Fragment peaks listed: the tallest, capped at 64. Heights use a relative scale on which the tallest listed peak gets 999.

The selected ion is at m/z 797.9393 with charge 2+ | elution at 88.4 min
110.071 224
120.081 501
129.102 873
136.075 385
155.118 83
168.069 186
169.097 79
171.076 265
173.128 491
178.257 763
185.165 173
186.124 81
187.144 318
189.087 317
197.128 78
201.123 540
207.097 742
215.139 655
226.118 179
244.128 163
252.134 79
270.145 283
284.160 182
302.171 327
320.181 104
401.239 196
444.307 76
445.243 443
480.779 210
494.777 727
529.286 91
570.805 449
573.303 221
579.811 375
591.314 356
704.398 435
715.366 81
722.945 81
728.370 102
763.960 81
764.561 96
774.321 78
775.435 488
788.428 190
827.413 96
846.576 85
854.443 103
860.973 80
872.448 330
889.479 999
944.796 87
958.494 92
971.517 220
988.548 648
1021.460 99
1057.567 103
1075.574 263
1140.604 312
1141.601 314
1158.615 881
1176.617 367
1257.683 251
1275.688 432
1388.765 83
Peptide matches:
1) SLDKFLANVSTVLTS (confidence 0.99)
Modified residues: none; Elemental formula: C71H119N17O24; Calculated monoisotopic mass: 1593.8614 Da; Error: +1.7 ppm; Explained intensity: 65%; Protein's organism: Bos taurus; Precursor neutral mass: 1593.864 Da; Order not fixed by the main ion series: S1-L2, D3-F5, T14-S15
What each peak is: 889.48 = b8, 1158.62 = b11-H2O, 207.10 = y2, 494.78 = b9++, 215.14 = int LT, 988.55 = b9, 201.12 = b2, 120.08 = imm. F, 173.13 = a2, 775.44 = b7, 445.24 = b8++, 704.40 = b6, 1275.69 = b12, 579.81 = b11-H2O++, 1176.62 = b11, 591.31 = b5, 872.45 = b8-NH3, 302.17 = y3-H2O, 187.14 = int LT-CO, 189.09 = y2-H2O, 1075.57 = b10, 1257.68 = b12-H2O, 573.30 = b5-H2O, 971.52 = b9-NH3, 401.24 = y4-H2O, 244.13 = int DK, 320.18 = y3, 1057.57 = b10-H2O, 529.29 = b10-H2O++, 1388.77 = b13, 197.13 = int LT-H2O

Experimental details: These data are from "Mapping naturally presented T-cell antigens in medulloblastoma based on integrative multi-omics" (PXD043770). Species sampled: Homo sapiens. Tissue lysed in CHAPS buffer; HLA-I (W6/32) and HLA-II (Tü39/L243) immunoaffinity purification, TFA elution, ultrafiltration; some ZipTip C18 desalted, others direct injection; label-free DDA on Orbitrap Fusion Lumos. Sample details: material: brain tumor tissue; clinical group: medulloblastoma; extract: HLA class II immunoprecipitation (Tü39 and L243). Digestion protocol: none (no protease). Instrument: Orbitrap Fusion Lumos, HCD.